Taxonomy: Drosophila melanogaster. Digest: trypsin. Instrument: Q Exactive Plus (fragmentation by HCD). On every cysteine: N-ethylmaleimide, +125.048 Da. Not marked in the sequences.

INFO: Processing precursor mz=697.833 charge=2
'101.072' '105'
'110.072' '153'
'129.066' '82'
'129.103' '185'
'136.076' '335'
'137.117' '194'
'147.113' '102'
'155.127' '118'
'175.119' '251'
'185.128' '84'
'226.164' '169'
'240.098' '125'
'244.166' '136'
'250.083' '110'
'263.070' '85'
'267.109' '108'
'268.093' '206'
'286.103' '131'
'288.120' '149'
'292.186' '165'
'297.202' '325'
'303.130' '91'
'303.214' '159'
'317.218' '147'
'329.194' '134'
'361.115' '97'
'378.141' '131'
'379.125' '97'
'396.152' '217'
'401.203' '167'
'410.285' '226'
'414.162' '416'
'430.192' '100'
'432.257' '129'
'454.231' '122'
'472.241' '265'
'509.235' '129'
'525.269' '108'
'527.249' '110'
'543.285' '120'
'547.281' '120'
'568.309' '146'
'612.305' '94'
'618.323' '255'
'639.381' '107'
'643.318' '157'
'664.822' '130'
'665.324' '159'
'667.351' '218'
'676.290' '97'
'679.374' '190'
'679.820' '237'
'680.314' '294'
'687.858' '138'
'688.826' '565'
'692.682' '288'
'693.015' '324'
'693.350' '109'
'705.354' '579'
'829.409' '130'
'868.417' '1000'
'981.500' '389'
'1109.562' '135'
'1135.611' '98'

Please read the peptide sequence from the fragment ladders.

The precursor appears at m/z 697.833 with charge 2+; its neutral mass is 1393.651 Da.

Series: y; read from: C-terminus; start: water plus a proton (19.018):
y1 175.119: +156.101 = R
y2 303.214: +128.095 = K
y3 432.257: +129.043 = E
y4 547.281: +115.024 = D
y5 618.323: +71.042 = A
y6 705.354: +87.031 = S
y7 868.417: +163.063 = Y
y8 981.500: +113.083 = L/I
y9 1109.562: +128.062 = Q
Interval from the last y ion to the full peptide (MH+): 285.10 = possibly C(+125.05) + G (order not shown)

The b series is read from the N-terminus and starts from a proton (1.007):
b2 286.103: +285.096 = possibly C(+125.05) + G (order not shown)
b3 414.162: +128.059 = Q
b4 527.249: +113.087 = L/I

Partial sequence: <gap 285.096>QLYSADEKR. L stands for leucine or isoleucine, which have the same mass.

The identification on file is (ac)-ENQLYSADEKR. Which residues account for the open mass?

(ac)-EN accounts for the 285.096 gap (calc. 285.096).
Total: 1393.647 Da calculated, 1393.651 Da from the precursor.

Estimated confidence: strong
Marked peaks: 868.417 (y7), 705.354 (y6), 688.826 (precursor-H2O^2), 414.162 (b3), 981.500 (y8), 136.076 (imm. Y), 618.323 (y5), 175.119 (y1), 396.152 (b3-H2O), 268.093 (b2-H2O), 303.214 (y2), 1109.562 (y9), 286.103 (b2), 509.235 (b4-H2O), 432.257 (y3), 547.281 (y4), 527.249 (b4), 101.072 (imm. Q), 612.305 (y10^2)